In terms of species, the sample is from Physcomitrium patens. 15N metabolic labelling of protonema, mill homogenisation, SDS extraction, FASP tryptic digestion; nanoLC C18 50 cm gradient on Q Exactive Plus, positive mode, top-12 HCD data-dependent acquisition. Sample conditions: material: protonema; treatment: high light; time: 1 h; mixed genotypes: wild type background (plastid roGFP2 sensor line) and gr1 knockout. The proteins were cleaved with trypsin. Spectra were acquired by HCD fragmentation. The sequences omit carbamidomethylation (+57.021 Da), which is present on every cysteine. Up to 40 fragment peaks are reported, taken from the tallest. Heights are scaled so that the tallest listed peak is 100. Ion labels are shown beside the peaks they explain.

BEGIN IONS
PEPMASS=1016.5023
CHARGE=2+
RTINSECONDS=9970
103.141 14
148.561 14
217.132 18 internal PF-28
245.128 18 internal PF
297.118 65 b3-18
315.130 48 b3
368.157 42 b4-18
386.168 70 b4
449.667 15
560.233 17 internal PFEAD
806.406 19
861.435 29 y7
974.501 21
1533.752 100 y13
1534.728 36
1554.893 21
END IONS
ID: ENAAIPFEADLPEYVEPK
Posterior probability: 90%
Modifications: none; Formula: C93H138N20O31; Precursor mass error: +3.1 ppm; Bonds covered: 4 of 17; Neutral mass: 2030.990 Da